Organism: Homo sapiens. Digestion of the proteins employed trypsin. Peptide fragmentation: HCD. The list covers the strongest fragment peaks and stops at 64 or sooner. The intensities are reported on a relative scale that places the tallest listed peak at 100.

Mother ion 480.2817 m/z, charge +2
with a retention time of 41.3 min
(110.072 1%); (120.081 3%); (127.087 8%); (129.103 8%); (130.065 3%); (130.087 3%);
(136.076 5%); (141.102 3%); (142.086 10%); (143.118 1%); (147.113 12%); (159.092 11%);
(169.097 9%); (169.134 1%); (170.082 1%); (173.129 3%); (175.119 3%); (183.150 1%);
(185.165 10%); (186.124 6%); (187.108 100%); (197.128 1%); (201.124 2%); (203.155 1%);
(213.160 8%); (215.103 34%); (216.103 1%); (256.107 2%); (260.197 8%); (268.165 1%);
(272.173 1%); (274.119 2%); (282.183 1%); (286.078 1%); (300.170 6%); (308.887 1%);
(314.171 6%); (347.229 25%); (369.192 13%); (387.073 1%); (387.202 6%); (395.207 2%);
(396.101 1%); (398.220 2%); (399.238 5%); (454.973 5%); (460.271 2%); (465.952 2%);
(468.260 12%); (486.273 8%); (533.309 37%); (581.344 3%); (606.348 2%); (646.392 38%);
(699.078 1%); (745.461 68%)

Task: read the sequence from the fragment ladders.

Neutral mass 958.549 Da (precursor m/z 480.2817, 2+).

y series | from C-terminus | start H2O + H+ (19.018):
y1 147.113: +128.095 = K
y2 260.197: +113.084 = L/I
y3 347.229: +87.032 = S
y4 533.309: +186.080 = W
y5 646.392: +113.083 = L/I
y6 745.461: +99.069 = V
Delta mass, final y ion to intact peptide (MH+): 214.10 = a gap consistent with D + V

b ions read from the N-terminal end; the starting point is a proton (1.007):
b2 215.103: +214.096 = a gap consistent with D + V
b3 314.171: +99.068 = V

Reading, N- to C-terminus: {214.096}VLWSLK (unresolved stretches are given as masses). Any L could be I.

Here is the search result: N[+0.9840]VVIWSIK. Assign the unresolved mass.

N[+0.9840]V accounts for the 214.096 gap (calc. 214.095).
Peptide mass: 958.549 Da (calculated).

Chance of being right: 99%
Assignments:
129.103,y1-H2O
130.087,y1-NH3
147.113,y1
159.092,immonium W
173.129,internal-SI-CO
185.165,internal-VI-CO
187.108,a2
201.124,internal-SI
213.160,internal-VI
215.103,b2
256.107,internal-WS-H2O
260.197,y2
274.119,internal-WS
300.170,internal-IW
314.171,b3
347.229,y3
369.192,internal-IWS-H2O
387.202,internal-IWS
399.238,internal-VIW
486.273,internal-VIWS
533.309,y4
646.392,y5
745.461,y6